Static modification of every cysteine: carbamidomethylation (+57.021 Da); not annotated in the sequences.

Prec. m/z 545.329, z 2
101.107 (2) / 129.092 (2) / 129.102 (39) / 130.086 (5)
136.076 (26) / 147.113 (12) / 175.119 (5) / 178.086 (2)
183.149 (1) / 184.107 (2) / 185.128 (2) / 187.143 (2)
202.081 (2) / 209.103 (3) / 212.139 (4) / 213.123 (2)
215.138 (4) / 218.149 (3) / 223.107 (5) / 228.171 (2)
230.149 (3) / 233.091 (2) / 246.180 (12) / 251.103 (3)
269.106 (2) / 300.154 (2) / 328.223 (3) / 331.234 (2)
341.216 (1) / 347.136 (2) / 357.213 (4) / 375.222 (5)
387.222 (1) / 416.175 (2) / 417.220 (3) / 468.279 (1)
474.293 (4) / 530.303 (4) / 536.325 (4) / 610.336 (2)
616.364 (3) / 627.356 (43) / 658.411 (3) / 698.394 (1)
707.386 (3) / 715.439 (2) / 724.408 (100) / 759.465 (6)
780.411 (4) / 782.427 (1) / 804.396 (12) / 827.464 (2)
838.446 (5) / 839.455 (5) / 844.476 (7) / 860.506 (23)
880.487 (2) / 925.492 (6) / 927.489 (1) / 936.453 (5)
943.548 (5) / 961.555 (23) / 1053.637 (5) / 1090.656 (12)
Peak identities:
147.113: y1
246.180: y2
375.222: y3
474.293: y4
658.411: y6
759.465: y7
860.506: y8
961.555: y9
230.149: b2
616.364: b6
715.439: b7
844.476: b8
943.548: b9
129.102: y1-H2O
130.086: y1-NH3
228.171: y2-H2O
357.213: y3-H2O
212.139: b2-H2O
213.123: b2-NH3
101.107: a1
536.325: precursor-H2O++
300.154: AVE internal
387.222: TTIA internal
Possible sequences:
1. KTTTIAVEVK: 99%
Molecular formula: C48H88N12O16
Explained intensity: 37%
Cleavages seen: 8 of 9
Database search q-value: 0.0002
Neutral mass: 1088.643 Da
Order taken from the database: I5-A6

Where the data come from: Digested with trypsin. Instrument used: Orbitrap Fusion Lumos.